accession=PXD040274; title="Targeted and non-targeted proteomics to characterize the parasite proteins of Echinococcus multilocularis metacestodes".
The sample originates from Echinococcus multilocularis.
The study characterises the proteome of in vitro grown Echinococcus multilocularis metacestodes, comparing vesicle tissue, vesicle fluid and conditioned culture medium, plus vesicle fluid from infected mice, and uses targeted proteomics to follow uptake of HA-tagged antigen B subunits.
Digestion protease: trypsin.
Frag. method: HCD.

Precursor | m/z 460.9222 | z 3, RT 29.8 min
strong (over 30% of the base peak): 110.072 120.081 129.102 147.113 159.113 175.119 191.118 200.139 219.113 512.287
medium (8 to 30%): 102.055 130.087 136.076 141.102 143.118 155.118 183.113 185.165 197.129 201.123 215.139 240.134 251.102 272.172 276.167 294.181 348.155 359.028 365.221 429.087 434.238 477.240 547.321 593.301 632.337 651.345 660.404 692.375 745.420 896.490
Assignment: NLEKPSTVFAFK (prob. 0.90)
Monoisotopic mass: 1379.7449 Da
Mass error: -0.1 ppm
Backbone bonds with an ion: 5 of 11
Organism: Echinococcus multilocularis
Observed mass: 1379.745 Da
Identified fragments: 102.055 = immonium E; 120.081 = immonium F; 129.102 = y1-H2O; 130.087 = y1-NH3; 147.113 = y1; 183.113 = y3++; 200.139 = a2; 294.181 = y2; 365.221 = y3; 512.287 = y4; 651.345 = b6-H2O; 896.490 = y8